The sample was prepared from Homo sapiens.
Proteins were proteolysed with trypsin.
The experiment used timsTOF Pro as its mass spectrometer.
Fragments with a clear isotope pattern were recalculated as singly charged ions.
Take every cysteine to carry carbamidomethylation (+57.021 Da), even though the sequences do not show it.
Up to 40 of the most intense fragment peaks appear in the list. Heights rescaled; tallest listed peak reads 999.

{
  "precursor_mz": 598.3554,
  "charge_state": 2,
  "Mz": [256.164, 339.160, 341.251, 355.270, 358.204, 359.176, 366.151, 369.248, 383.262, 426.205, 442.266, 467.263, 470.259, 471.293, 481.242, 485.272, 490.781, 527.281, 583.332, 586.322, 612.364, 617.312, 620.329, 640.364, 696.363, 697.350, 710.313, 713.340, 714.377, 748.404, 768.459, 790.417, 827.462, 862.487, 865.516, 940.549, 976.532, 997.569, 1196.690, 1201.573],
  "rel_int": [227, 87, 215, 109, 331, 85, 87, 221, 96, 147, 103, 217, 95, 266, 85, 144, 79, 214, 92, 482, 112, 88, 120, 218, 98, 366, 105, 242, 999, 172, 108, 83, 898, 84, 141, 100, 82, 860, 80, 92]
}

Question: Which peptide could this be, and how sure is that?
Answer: VVGLIQDLKPN
Confidence: high

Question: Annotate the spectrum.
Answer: 256.164 b3, 358.204 y3, 369.248 b4, 383.262 internal VGLI, 470.259 internal LIQD, 471.293 y4, 485.272 internal QDLK, 490.781 y9-17(2+), 586.322 y5, 696.363 y6-18, 697.350 y6-17, 714.377 y6, 827.462 y7, 940.549 y8, 997.569 y9

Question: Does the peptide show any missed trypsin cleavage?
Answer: None.

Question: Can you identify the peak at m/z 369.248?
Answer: The peak at m/z 369.248 comes from b4, that is, the first 4 residues (VVGL), charge 1+.

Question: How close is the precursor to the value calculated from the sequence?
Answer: The calculated m/z equals 598.3559; accordingly, the error equals -0.8 ppm.

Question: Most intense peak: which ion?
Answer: m/z 714.377 represents y6, namely the last 6 residues (QDLKPN), charge 1+.